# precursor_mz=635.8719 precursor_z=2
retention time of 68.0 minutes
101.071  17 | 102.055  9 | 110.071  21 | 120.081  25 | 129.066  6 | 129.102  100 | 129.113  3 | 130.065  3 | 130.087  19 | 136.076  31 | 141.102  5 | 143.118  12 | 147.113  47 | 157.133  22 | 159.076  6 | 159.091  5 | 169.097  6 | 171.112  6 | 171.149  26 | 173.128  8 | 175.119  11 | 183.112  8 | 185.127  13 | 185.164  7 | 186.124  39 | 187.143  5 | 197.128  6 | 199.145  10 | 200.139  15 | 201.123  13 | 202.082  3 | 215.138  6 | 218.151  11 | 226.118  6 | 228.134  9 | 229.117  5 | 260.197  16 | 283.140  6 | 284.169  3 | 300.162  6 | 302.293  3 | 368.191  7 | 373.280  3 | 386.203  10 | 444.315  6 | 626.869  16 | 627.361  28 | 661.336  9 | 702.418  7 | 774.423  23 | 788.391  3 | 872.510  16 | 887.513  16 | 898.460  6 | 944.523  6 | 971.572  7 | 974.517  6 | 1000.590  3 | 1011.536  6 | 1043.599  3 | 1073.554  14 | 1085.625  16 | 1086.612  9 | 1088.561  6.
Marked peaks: 147.113 y1 +K | 260.197 y2 +L | 373.280 y3 +I | 444.315 y4 +A | 872.510 y8 | 971.572 y9 +V | 1085.625 y10 +N | 186.124 b2 +GK | 300.162 b3 +N | 898.460 b9 | 1011.536 b10 +I | 129.102 y1-H2O | 130.087 y1-NH3 | 169.097 b2-NH3 | 283.140 b3-NH3 | 626.869 precursor-H2O 2+ | 627.361 precursor-NH3 2+ | 102.055 imm. E
Proposed peptides: {"GKNVDEALAILK": "99%"}
Calculated monoisotopic mass: 1269.7293 Da
Error: -0.0 ppm
Backbone bonds with an ion: 7 of 11
Order taken from the database: G1-K2, D5-L8

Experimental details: Enzyme: trypsin.